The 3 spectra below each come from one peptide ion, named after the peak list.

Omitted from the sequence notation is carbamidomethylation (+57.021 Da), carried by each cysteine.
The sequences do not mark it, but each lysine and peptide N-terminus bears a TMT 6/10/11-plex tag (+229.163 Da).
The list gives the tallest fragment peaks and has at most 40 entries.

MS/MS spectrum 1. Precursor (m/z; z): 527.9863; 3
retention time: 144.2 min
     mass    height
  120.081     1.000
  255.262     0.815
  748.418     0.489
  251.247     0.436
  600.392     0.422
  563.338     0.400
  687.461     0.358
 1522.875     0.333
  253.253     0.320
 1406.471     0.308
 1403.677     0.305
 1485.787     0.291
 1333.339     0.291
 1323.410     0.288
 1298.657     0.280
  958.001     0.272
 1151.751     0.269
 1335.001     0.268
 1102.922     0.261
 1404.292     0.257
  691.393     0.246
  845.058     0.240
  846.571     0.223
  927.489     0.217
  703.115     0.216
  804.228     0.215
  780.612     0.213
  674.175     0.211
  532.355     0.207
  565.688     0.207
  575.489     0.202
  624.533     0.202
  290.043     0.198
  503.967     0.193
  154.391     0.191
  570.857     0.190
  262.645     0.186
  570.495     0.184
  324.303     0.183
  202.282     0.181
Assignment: FSVQGFPTIK 90%
Calculated mass: 1580.9332 Da
From protein: protein disulfide-isomerase (MGAL_10B043772, A0A8B6FXU3)
Position in protein: 47-56
Neutral mass: 1580.937 Da
Matched peaks: immonium F = 120.08, b3 = 563.34, y4 = 687.46, b4 = 691.39, b5 = 748.42

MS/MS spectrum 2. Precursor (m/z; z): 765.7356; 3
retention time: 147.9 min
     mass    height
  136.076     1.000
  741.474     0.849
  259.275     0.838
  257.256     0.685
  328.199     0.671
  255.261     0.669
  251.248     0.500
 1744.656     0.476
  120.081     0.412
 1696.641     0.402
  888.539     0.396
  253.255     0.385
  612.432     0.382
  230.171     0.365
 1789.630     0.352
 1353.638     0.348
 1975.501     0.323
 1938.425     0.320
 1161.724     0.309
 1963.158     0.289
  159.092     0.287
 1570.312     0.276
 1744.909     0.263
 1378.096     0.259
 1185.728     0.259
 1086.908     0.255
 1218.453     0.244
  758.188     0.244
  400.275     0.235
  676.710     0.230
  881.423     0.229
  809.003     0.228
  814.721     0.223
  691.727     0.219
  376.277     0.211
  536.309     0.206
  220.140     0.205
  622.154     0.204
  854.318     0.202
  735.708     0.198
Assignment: AVLVEFYAPWCGHCK 90%
Calculated mass: 2294.1746 Da
Neutral mass: 2294.185 Da
Matched peaks: immonium F = 120.08, immonium Y = 136.08, immonium W = 159.09, whole tag = 230.17, y1 = 376.28, b2 = 400.28, y2 = 536.31, b4 = 612.43, b5 = 741.47, b6 = 888.54

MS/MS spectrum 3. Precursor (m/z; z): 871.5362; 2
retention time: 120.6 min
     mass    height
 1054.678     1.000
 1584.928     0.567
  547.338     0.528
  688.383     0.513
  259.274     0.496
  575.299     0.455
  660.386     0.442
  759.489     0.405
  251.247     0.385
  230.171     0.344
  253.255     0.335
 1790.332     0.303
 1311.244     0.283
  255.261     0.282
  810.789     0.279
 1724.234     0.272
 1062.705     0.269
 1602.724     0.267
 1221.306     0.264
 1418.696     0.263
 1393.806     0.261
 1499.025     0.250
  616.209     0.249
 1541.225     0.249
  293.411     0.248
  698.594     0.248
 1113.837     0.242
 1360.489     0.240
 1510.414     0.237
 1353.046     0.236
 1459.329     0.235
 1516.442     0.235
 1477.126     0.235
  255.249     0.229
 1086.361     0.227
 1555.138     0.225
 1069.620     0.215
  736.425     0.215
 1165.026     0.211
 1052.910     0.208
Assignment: GSSNIPVVLVGNK 90%
Calculated mass: 1741.0504 Da
From protein: Ras homolog enriched in brain (MGAL_10B022496, A0A8B6BFI8)
Position in protein: 107-119
Neutral mass: 1741.058 Da
Matched peaks: whole tag = 230.17, y3 = 547.34, b4 = 575.30, a5 = 660.39, b5 = 688.38, y5 = 759.49, y8 = 1054.68

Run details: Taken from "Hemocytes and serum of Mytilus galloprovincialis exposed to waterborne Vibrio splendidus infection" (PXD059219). Species of origin: Mytilus galloprovincialis. Hemolymph pools centrifuged into hemocytes and serum; urea/thiourea/CHAPS lysis, acetone precipitation, TCEP/IAA, trypsin digestion; TMT-10plex labelling (5 control, 5 infected), high-pH reversed-phase fractionation into 8 fractions; nanoLC-MS/MS on LTQ-Orbitrap Elite. Cleaved with trypsin. The data come from LTQ Orbitrap Elite.